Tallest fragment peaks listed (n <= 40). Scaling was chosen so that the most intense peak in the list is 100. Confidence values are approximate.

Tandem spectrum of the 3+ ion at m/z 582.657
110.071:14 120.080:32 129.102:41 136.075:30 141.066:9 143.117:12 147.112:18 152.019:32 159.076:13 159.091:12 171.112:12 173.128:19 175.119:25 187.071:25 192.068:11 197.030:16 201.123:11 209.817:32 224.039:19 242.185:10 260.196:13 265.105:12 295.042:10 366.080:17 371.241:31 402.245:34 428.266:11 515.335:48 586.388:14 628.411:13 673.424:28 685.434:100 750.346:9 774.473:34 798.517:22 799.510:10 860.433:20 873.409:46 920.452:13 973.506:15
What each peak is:
mz,ion
873.409,b7
129.102,y1-H2O
774.473,y8
673.424,y7
147.112,y1
586.388,y6
260.196,y2
159.091,immonium W
428.266,b3
242.185,b2
First choice: KLWSDQDVTSAAALLK
Posterior probability: 90%
Formula: C78H128N20O25 | Explained intensity: 25% | Bond coverage: 8 of 15 | Precursor neutral mass: 1744.949 Da | Order taken from the database: K1-L2, S4-D7, A11-L14

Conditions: Proteolytic enzyme: trypsin. The mass spectrometer was Q Exactive HF.